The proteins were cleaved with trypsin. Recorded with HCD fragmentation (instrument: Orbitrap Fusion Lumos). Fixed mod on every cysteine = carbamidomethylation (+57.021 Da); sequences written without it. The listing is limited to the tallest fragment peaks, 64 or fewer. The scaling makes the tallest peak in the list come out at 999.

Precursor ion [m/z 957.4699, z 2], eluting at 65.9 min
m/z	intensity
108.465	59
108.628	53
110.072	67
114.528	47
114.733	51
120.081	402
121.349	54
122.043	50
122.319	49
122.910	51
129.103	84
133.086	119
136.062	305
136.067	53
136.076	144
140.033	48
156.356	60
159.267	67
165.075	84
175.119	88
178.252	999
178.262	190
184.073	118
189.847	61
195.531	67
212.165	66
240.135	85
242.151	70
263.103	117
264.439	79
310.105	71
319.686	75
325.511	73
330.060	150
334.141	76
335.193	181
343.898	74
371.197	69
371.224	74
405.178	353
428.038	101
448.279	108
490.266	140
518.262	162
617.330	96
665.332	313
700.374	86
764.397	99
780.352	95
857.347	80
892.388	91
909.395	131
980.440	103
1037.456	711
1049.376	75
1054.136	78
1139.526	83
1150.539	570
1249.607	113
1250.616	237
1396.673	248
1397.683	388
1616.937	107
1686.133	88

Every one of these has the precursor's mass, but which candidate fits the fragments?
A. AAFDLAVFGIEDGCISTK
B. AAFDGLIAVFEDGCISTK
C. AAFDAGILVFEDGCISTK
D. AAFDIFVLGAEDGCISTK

D, sequence AAFDIFVLGAEDGCISTK. Ion types: b and y; matched: 9 for A, 7 for B, 7 for C and 13 for D.

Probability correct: 99%
Peaks accounted for: imm F (120.081); y1-H2O (129.103); int. LGA (242.151); int. AFD (334.141); y3 (335.193); b4 (405.178); y4 (448.279); a5 (490.266); b5 (518.262); b6 (665.332); b7 (764.397); y7 (780.352); y8-NH3 (892.388); y8 (909.395); y9 (980.440); y10 (1037.456); y11 (1150.539); b12 (1249.607); y13 (1396.673); y13 isotope (1397.683)